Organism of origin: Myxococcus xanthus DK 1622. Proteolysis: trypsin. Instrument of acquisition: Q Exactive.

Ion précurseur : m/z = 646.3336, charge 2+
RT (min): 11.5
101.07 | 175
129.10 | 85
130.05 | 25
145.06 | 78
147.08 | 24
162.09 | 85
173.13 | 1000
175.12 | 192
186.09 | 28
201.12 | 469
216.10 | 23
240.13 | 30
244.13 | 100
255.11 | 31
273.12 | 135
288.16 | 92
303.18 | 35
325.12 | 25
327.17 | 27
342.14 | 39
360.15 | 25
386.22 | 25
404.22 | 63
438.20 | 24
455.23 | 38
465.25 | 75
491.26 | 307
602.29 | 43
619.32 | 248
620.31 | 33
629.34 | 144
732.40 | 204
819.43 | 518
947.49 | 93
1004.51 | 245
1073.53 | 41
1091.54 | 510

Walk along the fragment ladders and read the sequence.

The precursor m/z of 646.3336 at charge 2+ translates to a neutral mass of 1290.653 Da.

y ions, from the C-terminus, starting at water plus a proton (19.018):
y1 175.12: +156.10 = R
y2 303.18: +128.06 = Q
y3 404.22: +101.04 = T
y4 491.26: +87.04 = S
y5 619.32: +128.06 = Q
y6 732.40: +113.08 = L/I
y7 819.43: +87.03 = S
y8 947.49: +128.06 = Q
y9 1004.51: +57.02 = G
y10 1091.54: +87.03 = S
Beyond the last y ion, up to the whole peptide (MH+): 200.12 = possibly L/I + S, or T + V

From a start of one proton (1.007), the b ions read from the N-terminal end:
b2 201.12: +200.11 = possibly L/I + S, or T + V
b3 288.16: +87.04 = S

Together the steps give <200.11>SGQSLQSTQR, with each open stretch written as its mass. Each L may be isoleucine.

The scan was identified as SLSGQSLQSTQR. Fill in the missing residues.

200.11 = SL (calculated 200.116)
Calculated mass 1290.653 Da; observed 1290.653 Da.

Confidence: firm
Peaks accounted for:
| m/z | ion |
|---|---|
| 173.13 | a2 |
| 819.43 | y7 |
| 1091.54 | y10 |
| 201.12 | b2 |
| 491.26 | y4 |
| 619.32 | y5 |
| 1004.51 | y9 |
| 732.40 | y6 |
| 175.12 | y1 |
| 101.07 | Imm-Q |
| 273.12 | int SGQ |
| 947.49 | y8 |
| 288.16 | b3 |
| 145.06 | int SG |
| 465.25 | y8-18^2 |
| 404.22 | y3 |
| 602.29 | y5-17 |
| 1073.53 | y10-18 |
| 455.23 | b5-18 |
| 303.18 | y2 |
| 255.11 | int SGQ-18 |
| 186.09 | int GQ |
| 327.17 | b4-18 |
| 386.22 | y3-18 |
| 360.15 | int SGQS |
| 216.10 | int QS |